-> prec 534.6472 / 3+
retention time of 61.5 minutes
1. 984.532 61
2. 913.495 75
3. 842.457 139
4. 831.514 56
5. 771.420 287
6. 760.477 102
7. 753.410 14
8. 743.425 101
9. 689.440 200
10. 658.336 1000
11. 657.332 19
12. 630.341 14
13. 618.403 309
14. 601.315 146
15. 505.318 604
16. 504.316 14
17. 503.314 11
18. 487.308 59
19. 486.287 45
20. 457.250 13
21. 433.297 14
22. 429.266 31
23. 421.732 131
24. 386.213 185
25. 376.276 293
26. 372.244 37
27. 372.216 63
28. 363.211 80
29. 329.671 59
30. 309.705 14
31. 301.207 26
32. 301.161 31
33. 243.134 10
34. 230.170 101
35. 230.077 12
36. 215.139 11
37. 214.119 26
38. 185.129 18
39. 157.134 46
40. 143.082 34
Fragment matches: AA internal (143.082); IA-CO internal (157.134); IA internal (185.129); AAA internal (214.119); IE-CO internal (215.139); GGD internal (230.077); cleaved tag (230.170); IE internal (243.134); b1 (301.207); y3++ (309.705); b2 (372.244); y1 (376.276); b3 (429.266); b4 (486.287); y2-H2O (487.308); y2 (505.318); b5 (601.315); y3 (618.403); a6 (630.341); b6 (658.336); y4 (689.440); a7 (743.425); b7-H2O (753.410); y5 (760.477); b7 (771.420); y6 (831.514); b8 (842.457); b9 (913.495); b10 (984.532)
Likeliest peptide: (tmt)-AAGGDGIAAAIEK(tmt)
Certainty: 99%
PTMs: a TMT 6/10/11-plex tag on the N-terminus and a TMT 6/10/11-plex tag on K13; Molecular formula: C64[13C]8H122N16[15N]2O22; Monoisotopic mass: 1600.9190 Da; Precursor mass error: +0.5 ppm; Intensity explained: 86%; Source protein: Membrane-bound acylglycerophosphatidylinositol O-acyltransferase frj (frj, Q9VMD5); Residues: 473-485

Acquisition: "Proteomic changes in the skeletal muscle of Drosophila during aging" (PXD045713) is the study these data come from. This one is from Drosophila melanogaster. Recorded for this sample: run type: fraction series; strain: w1118; material: thorax (skeletal muscle), male; mixed conditions: age 1 week and 8 weeks; fraction: 12. Proteins were subjected to digestion with trypsin. Instrument and fragmentation method: Orbitrap Fusion, HCD.